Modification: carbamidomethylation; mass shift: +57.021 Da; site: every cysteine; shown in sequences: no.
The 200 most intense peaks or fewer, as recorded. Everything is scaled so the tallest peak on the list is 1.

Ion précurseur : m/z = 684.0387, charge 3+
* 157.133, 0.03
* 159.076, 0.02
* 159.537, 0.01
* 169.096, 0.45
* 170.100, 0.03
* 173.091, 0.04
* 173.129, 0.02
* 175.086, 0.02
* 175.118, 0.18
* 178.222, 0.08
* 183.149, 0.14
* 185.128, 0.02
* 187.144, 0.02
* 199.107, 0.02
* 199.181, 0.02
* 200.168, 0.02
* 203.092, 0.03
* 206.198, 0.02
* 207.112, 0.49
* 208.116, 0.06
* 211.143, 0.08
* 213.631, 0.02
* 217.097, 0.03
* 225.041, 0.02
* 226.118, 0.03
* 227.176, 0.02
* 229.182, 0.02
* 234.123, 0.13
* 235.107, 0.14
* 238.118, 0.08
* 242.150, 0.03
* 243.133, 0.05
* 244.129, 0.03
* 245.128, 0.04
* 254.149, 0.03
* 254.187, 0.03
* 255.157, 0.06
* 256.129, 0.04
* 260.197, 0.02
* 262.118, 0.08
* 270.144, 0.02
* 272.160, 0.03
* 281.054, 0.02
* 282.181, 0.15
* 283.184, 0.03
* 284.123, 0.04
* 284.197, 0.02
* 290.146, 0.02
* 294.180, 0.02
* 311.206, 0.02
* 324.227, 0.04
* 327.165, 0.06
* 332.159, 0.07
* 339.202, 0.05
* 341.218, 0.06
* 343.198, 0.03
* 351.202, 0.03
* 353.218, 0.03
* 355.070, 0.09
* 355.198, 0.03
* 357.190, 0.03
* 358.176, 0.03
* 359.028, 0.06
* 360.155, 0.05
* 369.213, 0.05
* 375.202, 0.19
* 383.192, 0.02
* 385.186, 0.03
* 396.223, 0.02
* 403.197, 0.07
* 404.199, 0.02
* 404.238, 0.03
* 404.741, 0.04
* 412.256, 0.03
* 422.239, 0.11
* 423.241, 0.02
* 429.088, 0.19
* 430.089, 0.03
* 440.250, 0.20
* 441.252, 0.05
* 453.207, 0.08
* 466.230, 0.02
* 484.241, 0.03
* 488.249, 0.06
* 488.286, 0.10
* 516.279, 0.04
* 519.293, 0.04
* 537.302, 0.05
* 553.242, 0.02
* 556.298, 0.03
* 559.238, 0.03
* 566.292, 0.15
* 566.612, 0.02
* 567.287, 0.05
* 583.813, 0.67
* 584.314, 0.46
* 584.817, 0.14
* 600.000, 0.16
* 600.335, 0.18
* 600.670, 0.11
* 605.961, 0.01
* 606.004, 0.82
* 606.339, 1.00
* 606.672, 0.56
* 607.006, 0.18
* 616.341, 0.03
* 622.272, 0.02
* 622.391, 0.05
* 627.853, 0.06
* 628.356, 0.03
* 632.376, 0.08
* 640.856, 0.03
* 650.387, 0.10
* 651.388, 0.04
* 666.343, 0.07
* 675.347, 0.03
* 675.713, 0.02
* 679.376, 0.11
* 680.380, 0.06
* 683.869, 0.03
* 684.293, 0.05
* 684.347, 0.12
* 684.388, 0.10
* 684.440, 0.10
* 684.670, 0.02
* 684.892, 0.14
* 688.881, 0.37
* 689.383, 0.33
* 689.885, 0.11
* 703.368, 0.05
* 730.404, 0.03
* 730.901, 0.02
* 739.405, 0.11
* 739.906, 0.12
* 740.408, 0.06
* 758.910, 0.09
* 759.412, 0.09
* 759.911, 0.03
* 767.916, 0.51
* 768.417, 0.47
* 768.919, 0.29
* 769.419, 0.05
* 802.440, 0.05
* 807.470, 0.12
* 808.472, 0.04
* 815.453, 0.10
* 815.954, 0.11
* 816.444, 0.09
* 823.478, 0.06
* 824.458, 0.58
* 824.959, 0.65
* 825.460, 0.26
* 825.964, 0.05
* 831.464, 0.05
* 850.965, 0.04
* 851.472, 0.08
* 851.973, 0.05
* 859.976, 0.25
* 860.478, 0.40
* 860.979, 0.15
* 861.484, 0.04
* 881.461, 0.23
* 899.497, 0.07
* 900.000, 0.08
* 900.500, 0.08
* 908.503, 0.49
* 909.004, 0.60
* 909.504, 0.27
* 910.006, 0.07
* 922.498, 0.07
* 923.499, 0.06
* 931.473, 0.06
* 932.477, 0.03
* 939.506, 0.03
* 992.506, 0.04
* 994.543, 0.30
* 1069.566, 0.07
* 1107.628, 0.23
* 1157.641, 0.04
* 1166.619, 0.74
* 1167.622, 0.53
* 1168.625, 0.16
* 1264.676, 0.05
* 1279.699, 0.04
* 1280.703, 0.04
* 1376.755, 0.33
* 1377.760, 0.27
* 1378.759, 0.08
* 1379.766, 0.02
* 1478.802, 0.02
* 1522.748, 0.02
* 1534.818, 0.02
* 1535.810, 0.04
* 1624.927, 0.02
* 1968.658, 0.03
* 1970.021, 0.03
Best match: AYPAIGTPIPFDKILYN[+0.9840]R
Reliability: 0.98
Elemental formula: C98H148N22O26; Monoisotopic mass: 2049.0935 Da; Precursor mass error: +0.4 ppm; Cleavages seen: 16 of 17; Protein match: Collagen alpha-1(X) chain (COL10A1, Q03692); Organism: Homo sapiens; Order taken from the database: A1-Y2
Peak labels: 157.133: internal AI-CO; 159.076: internal GT; 169.096: internal PA; 170.100: internal PA iso1; 175.118: y1; 183.149: internal PI-CO; 185.128: internal AI; 199.107: internal TP; 199.181: internal IL-CO; 207.112: a2; 208.116: a2 iso1; 211.143: internal PI; 217.097: b2-H2O; 227.176: internal IL; 235.107: b2; 238.118: internal GTP-H2O; 242.150: internal AIG; 244.129: internal DK; 245.128: internal PF; 254.149: internal IGT-H2O; 256.129: internal GTP; 272.160: internal IGT; 282.181: internal PAI; 283.184: internal PAI iso1; 290.146: y2; 332.159: b3; 339.202: internal PAIG; 343.198: internal AIGT; 360.155: internal PFD; 369.213: internal IGTP; 375.202: a4; 385.186: b4-H2O; 403.197: b4; 404.199: b4 iso1; 404.238: y6^2; 440.250: internal PAIGT; 441.252: internal PAIGT iso1; 453.207: y3; 488.249: internal PFDK; 488.286: a5; 516.279: b5; 537.302: internal PAIGTP; 566.292: y4; 583.813: y9^2; 584.314: y9^2 iso1; 584.817: y9^2 iso2; 606.004: y16^3; 606.339: y16^3 iso1; 606.672: y16^3 iso2; 607.006: y16^3 iso3; 679.376: y5; 680.380: y5 iso1; 688.881: y11^2; 689.383: y11^2 iso1; 689.885: y11^2 iso2; 730.404: y12-H2O^2; 730.901: y12-H2O^2 iso1; 739.405: y12^2; 739.906: y12^2 iso1; 740.408: y12^2 iso2; 758.910: y13-H2O^2; 759.412: y13-H2O^2 iso1; 759.911: y13-H2O^2 iso2; 767.916: y13^2; 768.417: y13^2 iso1; 768.919: y13^2 iso2; 769.419: y13^2 iso3; 807.470: y6; 808.472: y6 iso1; 815.453: y14-H2O^2; 815.954: y14-H2O^2 iso1; 824.458: y14^2; 824.959: y14^2 iso1; 825.460: y14^2 iso2; 825.964: y14^2 iso3; 850.965: y15-H2O^2; 859.976: y15^2; 860.478: y15^2 iso1; 860.979: y15^2 iso2; 861.484: y15^2 iso3; 899.497: y16-H2O^2; 900.000: y16-H2O^2 iso1; 900.500: y16-H2O^2 iso2; 908.503: y16^2; 909.004: y16^2 iso1; 909.504: y16^2 iso2; 910.006: y16^2 iso3; 922.498: y7; 923.499: y7 iso1; 1069.566: y8; 1166.619: y9; 1167.622: y9 iso1; 1168.625: y9 iso2; 1279.699: y10; 1280.703: y10 iso1; 1376.755: y11; 1377.760: y11 iso1; 1378.759: y11 iso2; 1379.766: y11 iso3; 1534.818: y13; 1535.810: y13 iso1

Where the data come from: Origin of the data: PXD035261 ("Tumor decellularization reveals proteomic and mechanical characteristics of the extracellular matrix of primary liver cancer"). The sample was sourced from Homo sapiens. The peptides come from proteins digested with trypsin. Spectra were recorded on Orbitrap Fusion Lumos using HCD fragmentation.